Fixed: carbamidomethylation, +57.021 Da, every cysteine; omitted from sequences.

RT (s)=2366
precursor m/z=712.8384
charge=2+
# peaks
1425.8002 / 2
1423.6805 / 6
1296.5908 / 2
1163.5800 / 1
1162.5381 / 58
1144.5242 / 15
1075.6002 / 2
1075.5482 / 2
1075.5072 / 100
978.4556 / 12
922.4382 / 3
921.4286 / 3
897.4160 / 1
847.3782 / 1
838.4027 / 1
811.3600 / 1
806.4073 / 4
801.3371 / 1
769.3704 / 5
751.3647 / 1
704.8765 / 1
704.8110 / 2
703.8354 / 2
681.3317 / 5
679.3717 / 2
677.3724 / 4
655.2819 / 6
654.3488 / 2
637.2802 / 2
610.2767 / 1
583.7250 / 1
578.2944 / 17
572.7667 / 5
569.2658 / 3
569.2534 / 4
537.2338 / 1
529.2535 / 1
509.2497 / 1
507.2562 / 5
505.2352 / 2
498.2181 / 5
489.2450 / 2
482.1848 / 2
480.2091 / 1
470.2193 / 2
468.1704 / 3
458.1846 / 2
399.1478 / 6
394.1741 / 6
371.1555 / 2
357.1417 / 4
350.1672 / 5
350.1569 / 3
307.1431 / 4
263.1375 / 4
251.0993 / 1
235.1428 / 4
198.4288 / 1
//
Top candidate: VYSPGDEVALSCK
How sure: very high
Calculated monoisotopic mass: 1423.6653 Da
Mass error: -2.2 ppm
Bonds covered: 10 of 12
Residues the ladder does not order: V1-Y2, C12-K13
Assignments: y_10 = 1075.51 | y_11 = 1162.54 | y_5 = 578.29 | y_11-H2O = 1144.52 | y_9 = 978.46 | int(PGDE) = 399.15 | y_3 = 394.17 | y_4 = 507.26 | b_3 = 350.17 | y_11-H2O²⁺ = 572.77 | int(PGDEV) = 498.22 | int(PGDEVA) = 569.25 | a_2 = 235.14 | y_6 = 677.37 | int(SPGD) = 357.14 | y_2 = 307.14 | y_7 = 806.41 | b_2 = 263.14 | y_8 M+1 = 922.44 | y_8 = 921.43 | precursor-H2O²⁺ = 703.84 | y_4-H2O = 489.25 | int(YS) = 251.10 | y_10-H2O²⁺ = 529.25 | b_8 = 847.38

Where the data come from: Protease for the digest: trypsin. Data acquired on timsTOF Pro.